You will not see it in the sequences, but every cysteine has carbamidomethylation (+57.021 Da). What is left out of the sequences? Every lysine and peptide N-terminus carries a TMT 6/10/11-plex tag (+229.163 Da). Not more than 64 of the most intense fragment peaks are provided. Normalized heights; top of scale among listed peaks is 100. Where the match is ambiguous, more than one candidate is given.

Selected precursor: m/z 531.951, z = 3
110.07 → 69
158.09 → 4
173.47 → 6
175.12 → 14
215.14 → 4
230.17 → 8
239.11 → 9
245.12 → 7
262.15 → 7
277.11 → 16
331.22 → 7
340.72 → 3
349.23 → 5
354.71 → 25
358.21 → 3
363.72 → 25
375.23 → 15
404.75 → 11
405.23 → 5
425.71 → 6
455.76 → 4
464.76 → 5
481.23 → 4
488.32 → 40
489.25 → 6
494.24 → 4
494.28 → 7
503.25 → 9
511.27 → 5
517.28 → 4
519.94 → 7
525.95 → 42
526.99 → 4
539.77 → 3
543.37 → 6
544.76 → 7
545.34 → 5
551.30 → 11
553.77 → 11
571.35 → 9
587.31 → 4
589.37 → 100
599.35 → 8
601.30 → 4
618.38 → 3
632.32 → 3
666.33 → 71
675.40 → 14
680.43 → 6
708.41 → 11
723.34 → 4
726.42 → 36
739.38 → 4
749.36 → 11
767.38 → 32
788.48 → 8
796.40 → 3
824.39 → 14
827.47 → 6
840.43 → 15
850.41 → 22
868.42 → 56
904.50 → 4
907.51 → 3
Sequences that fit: {"TYGDTTHTLISR": 0.99}
Mods: only the fixed ones
Formula: C66[13C]4H113N18[15N]O23
Calculated mass: 1592.8361 Da
Matched intensity: 82%
Backbone bonds with an ion: 11 of 11
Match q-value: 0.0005
Taxon: Chaetomium thermophilum
Fragment assignments: 589.37 y5+ | 666.33 b4+ | 110.07 immonium H | 868.42 b6+ | 525.95 prec-H2O+++ | 488.32 y4+ | 726.42 y6+ | 767.38 b5+ | 354.71 y6-H2O++ | 363.72 y6++ | 850.41 b6-H2O+ | 840.43 a6+ | 375.23 y3+ | 175.12 y1+ | 553.77 b8++ | 708.41 y6-H2O+ | 551.30 b3+ | 749.36 b5-H2O+ | 503.25 b7++ | 571.35 y5-H2O+ | 239.11 int(TH) | 230.17 whole tag | 544.76 b8-H2O++ | 262.15 y2+ | 245.12 y2-NH3+ | 494.28 b2+ | 331.22 b1+ | 827.47 y7+ | 464.76 y8++ | 405.23 y7-H2O++ | 158.09 y1-NH3+ | 739.38 a5+ | 455.76 y8-H2O++ | 601.30 b9-H2O++ | 494.24 b7-H2O++ | 215.14 int(TL) | 358.21 y3-NH3+ | 632.32 y11++

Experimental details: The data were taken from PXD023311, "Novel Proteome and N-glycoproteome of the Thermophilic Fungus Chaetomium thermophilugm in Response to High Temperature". Species of origin: Thermochaetoides thermophila. Sample details: strain: CGMCC 3.17990; material: mycelium; medium: CCM medium; time: 3 days growth; temperature: 30, 50 and 55 °C mixed in one TMT set; fraction: 5. Cleaved with trypsin. These are HCD spectra acquired on Q Exactive Plus.